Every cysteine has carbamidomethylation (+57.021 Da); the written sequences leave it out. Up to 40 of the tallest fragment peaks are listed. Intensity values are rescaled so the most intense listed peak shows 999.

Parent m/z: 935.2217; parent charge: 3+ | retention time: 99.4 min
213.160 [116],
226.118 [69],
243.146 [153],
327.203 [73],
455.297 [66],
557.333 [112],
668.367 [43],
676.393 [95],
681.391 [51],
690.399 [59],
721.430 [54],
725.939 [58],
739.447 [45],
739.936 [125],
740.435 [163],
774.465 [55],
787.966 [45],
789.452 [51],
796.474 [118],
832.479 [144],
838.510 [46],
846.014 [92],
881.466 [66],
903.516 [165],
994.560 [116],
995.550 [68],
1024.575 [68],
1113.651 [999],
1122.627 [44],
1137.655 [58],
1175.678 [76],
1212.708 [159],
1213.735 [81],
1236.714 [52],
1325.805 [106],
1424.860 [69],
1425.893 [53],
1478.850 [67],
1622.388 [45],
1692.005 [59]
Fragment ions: y6 (676.393), y8 +GV (832.479), y9 +A (903.516), y11 +PI (1113.651), y11++ (557.333), y12 +V (1212.708), y13 +I (1325.805), y14 +V (1424.860), b2 +IV (213.160), b3 +N (327.203), b4 +K (455.297), b8 (881.466), b9 +I (994.560), b13++ (690.399), b14 +V (1478.850), b14++ (739.936), b15++ +I (796.474), b16++ +V (846.014), b13-H2O++ (681.391), b15-NH3++ (787.966), internal-NK (243.146), internal-PAEEIK (668.367), b14++ isotope (740.435)
Sequence: IVNKPAEEIKGTVVIVPIAGVTTVVEK
Confidence in the match: strong, 90%
Close rivals: none in contention
Chemical formula: C128H223N31O38
Intensity explained: 77%
Cleavages seen: 12 of 26
Observed mass: 2802.643 Da
Order not shown by the fragments: I1-V2, P5-E8, K10-V13, P17-I18, G20-V21, T22-K27

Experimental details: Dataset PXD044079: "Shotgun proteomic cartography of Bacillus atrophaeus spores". Sample origin: Bacillus atrophaeus ATCC 9372. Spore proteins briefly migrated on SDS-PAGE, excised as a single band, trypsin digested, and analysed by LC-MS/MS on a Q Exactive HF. Sample conditions: strain: ATCC 9372; material: spores; extract: SDS-PAGE single band, trypsin digest. The digestion used trypsin. Acquisition was done on Q Exactive HF.